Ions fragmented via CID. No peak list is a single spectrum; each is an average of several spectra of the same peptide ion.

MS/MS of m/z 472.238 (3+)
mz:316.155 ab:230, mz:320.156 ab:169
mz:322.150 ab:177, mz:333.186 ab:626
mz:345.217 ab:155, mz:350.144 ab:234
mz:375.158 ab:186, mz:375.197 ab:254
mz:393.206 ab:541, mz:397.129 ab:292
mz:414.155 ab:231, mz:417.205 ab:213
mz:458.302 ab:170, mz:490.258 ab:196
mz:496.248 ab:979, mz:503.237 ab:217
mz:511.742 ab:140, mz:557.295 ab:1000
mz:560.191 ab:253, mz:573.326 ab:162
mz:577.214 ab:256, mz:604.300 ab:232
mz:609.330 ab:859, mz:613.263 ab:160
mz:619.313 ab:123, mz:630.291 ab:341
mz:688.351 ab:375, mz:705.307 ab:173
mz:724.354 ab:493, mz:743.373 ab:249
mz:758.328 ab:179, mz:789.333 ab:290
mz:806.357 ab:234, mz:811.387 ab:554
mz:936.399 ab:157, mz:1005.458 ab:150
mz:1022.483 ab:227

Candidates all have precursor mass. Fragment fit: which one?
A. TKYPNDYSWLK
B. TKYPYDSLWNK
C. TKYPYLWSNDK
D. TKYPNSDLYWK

D

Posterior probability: 0.99
Fragment matches: 322.150 -> internal YW-CO, 333.186 -> y2, 350.144 -> internal YW, 375.158 -> internal YPN, 375.197 -> b3-H2O, 393.206 -> b3, 414.155 -> internal PNSD, 490.258 -> b4, 496.248 -> y3, 511.742 -> y8++, 604.300 -> b5, 609.330 -> y4, 724.354 -> y5, 789.333 -> b7-NH3, 806.357 -> b7, 811.387 -> y6, 1005.458 -> y8-NH3, 1022.483 -> y8